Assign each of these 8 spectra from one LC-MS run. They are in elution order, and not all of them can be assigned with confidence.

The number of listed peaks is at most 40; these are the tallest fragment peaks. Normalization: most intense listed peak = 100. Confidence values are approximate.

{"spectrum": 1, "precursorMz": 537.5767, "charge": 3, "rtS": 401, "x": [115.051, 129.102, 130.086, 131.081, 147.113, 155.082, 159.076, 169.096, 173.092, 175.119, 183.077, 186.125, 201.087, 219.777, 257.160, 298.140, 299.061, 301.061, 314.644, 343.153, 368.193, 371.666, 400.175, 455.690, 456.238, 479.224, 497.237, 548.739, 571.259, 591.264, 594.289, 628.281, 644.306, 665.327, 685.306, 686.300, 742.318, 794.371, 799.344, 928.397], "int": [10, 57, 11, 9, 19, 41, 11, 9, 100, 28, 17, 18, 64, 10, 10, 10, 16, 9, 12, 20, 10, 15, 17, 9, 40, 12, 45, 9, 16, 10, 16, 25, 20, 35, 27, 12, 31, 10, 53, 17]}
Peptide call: EAGKEPAEGGGGDGSHR
Estimated probability: 0.99
Assigned peaks: 115.05 internal-GG | 169.10 internal-PA | 173.09 a(2) | 175.12 y(1) | 183.08 b(2)-H2O | 186.13 internal-GK | 201.09 b(2) | 257.16 internal-AGK | 298.14 b(6)-NH3²⁺ | 314.64 y(6)²⁺ | 343.15 y(7)²⁺ | 368.19 b(4)-H2O | 371.67 y(8)²⁺ | 400.18 y(9)²⁺ | 455.69 y(10)-H2O²⁺ | 456.24 y(4) | 497.24 b(5)-H2O | 548.74 y(12)²⁺ | 571.26 y(5) | 594.29 b(6)-H2O | 628.28 y(6) | 665.33 b(7)-H2O | 685.31 y(7) | 742.32 y(8) | 794.37 b(8)-H2O | 799.34 y(9) | 928.40 y(10)

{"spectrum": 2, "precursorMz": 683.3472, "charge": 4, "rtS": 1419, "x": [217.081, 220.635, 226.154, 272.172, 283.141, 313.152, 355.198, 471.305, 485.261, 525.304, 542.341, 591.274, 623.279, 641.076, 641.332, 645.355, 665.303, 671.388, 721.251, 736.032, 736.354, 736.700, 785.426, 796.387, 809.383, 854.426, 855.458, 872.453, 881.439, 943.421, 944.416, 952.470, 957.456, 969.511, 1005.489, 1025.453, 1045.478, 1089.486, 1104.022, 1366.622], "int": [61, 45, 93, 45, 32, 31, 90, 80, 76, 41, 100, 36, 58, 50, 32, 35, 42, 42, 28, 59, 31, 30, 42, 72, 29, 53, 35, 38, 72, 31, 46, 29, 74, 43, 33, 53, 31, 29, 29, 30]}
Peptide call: VAPKEPVEETDRPSPEPSNEAAKPR
Estimated probability: 0.90
Assigned peaks: 272.17 y(2) | 355.20 internal-PKE | 471.31 y(4) | 485.26 y(9)²⁺ | 525.30 b(5) | 542.34 y(5) | 671.39 y(6) | 736.03 y(20)³⁺ | 785.43 y(7) | 872.45 y(8) | 881.44 b(16)²⁺ | 969.51 y(9) | 1005.49 y(18)²⁺

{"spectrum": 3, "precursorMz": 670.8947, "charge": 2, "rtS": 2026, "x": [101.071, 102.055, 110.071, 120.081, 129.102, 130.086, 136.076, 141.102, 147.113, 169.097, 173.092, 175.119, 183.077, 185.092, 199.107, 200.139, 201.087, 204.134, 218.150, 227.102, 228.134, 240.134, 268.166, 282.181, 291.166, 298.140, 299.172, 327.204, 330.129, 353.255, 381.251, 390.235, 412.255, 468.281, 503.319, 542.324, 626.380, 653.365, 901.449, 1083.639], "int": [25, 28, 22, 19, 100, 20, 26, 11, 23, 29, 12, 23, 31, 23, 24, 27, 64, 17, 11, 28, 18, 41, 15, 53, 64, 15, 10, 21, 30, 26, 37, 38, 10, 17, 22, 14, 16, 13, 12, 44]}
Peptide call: KEPAVLELEGKK
Estimated probability: 0.60
Close rivals: none of these, 0.40
Assigned peaks: 102.06 imm E | 129.10 y(1)-H2O | 130.09 y(1)-NH3 | 147.11 y(1) | 240.13 b(2)-H2O | 327.20 a(3) | 542.32 y(10)²⁺ | 1083.64 y(10)

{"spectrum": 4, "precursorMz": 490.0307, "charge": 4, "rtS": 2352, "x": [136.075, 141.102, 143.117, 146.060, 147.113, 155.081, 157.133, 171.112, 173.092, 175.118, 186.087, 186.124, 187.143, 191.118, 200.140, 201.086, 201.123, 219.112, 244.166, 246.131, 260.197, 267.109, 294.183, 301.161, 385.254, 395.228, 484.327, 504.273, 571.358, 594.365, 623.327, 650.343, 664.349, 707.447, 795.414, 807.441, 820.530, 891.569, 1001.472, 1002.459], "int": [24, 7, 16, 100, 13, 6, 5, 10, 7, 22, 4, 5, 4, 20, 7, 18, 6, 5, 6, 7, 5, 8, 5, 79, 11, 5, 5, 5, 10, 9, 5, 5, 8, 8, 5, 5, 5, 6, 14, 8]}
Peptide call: AFGQAKHQPTAIIAKTFK
Estimated probability: 0.90
Assigned peaks: 147.11 y(1) | 191.12 a(2) | 219.11 b(2) | 294.18 y(2) | 395.23 y(3) | 594.37 y(5) | 707.45 y(6) | 820.53 y(7) | 891.57 y(8)

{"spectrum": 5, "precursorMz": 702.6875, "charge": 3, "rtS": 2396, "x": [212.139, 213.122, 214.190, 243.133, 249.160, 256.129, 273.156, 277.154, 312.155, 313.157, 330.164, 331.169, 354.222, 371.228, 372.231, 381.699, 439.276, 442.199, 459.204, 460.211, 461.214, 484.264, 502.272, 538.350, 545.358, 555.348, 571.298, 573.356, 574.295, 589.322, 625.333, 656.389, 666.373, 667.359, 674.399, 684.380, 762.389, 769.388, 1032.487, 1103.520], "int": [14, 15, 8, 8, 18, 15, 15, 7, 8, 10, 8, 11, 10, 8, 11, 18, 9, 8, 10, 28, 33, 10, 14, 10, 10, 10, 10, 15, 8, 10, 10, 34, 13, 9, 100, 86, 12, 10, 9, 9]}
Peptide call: NFEDLQNEIKDSEIRQK
Estimated probability: 0.60
Close rivals: none of these, 0.40
Assigned peaks: 502.27 y(8)²⁺ | 1103.52 b(9)

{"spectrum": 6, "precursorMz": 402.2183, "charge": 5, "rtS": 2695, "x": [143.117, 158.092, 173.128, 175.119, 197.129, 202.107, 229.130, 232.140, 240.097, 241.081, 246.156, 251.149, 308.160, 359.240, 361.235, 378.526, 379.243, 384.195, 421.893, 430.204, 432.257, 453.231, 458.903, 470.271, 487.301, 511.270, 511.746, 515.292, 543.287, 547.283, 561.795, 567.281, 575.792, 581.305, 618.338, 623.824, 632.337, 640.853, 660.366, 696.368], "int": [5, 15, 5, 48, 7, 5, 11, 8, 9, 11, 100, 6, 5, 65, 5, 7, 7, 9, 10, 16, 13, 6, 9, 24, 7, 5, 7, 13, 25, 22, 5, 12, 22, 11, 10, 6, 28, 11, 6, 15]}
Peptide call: KIHEEEVRELQEQLAR
Estimated probability: 0.99
Assigned peaks: 158.09 y(1)-NH3 | 175.12 y(1) | 229.13 y(2)-NH3 | 246.16 y(2) | 251.15 internal-IH | 359.24 y(3) | 361.24 b(3)-H2O | 379.24 b(3) | 384.20 b(9)³⁺ | 421.89 b(10)³⁺ | 470.27 y(4)-NH3 | 487.30 y(4) | 511.27 b(8)²⁺ | 567.28 b(9)-NH3²⁺ | 575.79 b(9)²⁺ | 623.82 b(10)-NH3²⁺ | 632.34 b(10)²⁺ | 696.37 b(11)²⁺

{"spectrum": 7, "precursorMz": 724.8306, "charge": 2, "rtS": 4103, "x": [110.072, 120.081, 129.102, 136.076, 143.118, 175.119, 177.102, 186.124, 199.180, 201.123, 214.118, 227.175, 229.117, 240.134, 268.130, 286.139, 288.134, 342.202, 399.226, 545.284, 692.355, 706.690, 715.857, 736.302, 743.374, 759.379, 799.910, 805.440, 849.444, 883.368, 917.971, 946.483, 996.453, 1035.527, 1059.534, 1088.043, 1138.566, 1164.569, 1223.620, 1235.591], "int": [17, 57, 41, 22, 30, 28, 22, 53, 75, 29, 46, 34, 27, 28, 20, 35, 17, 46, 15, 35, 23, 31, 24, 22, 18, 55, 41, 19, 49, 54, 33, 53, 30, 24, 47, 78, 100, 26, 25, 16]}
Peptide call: FGTFLFNC(cam)ESAR
Estimated probability: 0.90
Assigned peaks: 120.08 imm F | 175.12 y(1) | 177.10 a(2) | 288.13 b(3)-H2O | 736.30 y(6) | 883.37 y(7) | 996.45 y(8)

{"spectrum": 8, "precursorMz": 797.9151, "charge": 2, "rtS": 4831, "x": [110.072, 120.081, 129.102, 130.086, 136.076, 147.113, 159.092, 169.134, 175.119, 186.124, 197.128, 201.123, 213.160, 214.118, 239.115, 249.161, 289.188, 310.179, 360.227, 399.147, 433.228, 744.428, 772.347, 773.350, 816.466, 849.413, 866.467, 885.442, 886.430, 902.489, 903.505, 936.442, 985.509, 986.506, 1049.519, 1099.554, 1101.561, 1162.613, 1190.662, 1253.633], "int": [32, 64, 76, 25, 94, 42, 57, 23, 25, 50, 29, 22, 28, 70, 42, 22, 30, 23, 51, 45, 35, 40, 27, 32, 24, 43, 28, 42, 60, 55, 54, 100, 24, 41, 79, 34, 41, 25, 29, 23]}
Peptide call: VFWLLSGSDSQVTR
Estimated probability: 0.90
Assigned peaks: 120.08 imm F | 159.09 imm W | 175.12 y(1) | 433.23 b(3) | 849.41 y(8) | 936.44 y(9) | 1049.52 y(10) | 1162.61 y(11)

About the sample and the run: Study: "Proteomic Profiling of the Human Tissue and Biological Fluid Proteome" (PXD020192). Origin (species): Homo sapiens. Label-free LC-MS/MS profiling of the normal human proteome across histologically normal tissues and organs collected at autopsy, combined with biological fluid data from healthy individuals. Tissues were pooled by tissue type and processed in duplicate; the runs here cover two brain regions. Proteins were proteolysed with trypsin. Mass spectrometer Q Exactive HF, fragmentation HCD.